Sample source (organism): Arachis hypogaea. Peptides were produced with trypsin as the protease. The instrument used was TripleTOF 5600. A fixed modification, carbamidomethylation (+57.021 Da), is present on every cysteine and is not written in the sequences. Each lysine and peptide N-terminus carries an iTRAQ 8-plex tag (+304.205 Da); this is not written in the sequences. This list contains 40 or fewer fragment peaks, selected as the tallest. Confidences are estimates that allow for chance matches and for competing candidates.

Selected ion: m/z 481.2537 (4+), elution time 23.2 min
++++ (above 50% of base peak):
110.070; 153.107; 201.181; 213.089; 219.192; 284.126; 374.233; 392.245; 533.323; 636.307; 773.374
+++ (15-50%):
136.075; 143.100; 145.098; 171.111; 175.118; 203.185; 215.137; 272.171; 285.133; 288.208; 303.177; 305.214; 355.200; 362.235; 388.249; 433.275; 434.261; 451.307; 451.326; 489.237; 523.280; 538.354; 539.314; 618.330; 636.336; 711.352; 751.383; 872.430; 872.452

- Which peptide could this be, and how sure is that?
  - SFEPDAVVHFGEQR, near certain, 99%

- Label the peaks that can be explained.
  110.070: imm. H
175.118: y1
303.177: y2
305.214: cleaved tag
392.245: b1
489.237: y4
539.314: b2
636.307: y5
773.374: y6
872.430: y7